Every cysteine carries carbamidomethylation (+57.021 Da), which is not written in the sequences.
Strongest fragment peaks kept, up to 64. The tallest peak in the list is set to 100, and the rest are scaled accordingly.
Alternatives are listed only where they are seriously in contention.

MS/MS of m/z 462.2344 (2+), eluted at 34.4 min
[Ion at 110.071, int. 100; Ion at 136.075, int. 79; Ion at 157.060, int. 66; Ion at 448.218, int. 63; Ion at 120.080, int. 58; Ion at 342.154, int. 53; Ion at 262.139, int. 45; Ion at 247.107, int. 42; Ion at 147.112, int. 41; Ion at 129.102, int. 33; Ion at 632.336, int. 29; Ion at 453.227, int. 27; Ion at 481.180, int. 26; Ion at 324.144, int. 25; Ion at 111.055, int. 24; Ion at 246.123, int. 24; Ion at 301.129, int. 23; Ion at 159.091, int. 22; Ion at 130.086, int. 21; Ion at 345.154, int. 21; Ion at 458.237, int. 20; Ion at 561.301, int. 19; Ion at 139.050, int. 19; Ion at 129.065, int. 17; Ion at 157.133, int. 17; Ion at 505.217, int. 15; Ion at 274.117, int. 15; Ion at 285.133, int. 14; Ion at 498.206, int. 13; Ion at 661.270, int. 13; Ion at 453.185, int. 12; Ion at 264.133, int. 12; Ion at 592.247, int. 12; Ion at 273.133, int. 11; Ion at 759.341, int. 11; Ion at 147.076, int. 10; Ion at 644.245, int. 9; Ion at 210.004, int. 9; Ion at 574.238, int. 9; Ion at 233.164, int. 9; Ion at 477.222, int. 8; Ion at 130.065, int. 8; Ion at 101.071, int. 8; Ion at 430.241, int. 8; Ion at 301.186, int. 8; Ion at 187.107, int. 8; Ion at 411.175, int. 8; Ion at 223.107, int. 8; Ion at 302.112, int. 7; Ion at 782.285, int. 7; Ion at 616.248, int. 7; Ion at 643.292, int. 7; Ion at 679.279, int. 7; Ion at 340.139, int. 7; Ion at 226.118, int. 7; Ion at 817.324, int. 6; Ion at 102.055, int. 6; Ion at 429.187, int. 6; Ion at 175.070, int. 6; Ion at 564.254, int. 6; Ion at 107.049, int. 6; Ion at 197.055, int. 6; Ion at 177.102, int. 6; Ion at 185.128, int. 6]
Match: QYAIWDK (99%)
Modifications: none | Molecular formula: C44H62N10O12 | Theoretical neutral mass: 922.4549 Da | Explained intensity: 37% | Cleavages seen: 5 of 6 | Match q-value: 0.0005 | Protein: Coronin (LOC116293970, A0A6P8HXL0) | Residues: 243-249 | Observed mass: 922.454 Da | Residues whose order the peaks leave open: Q1-Y2
Fragment ions: imm. Y (136.075) | y3 (448.218) | y2 (262.139) | y1 (147.112) | y1-H2O (129.102) | y5 (632.336) | parent-H2O++ (453.227) | imm. W (159.091) | y1-NH3 (130.086) | b3-H2O (345.154) | b4-H2O (458.237) | y4 (561.301) | b2-H2O (274.117) | a2 (264.133) | b6-H2O (759.341) | a1 (101.071)

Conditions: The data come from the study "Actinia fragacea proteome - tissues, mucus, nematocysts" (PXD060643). Sample organism: Actinia fragacea. Enzyme: trypsin. For these measurements the instrument was Q Exactive HF.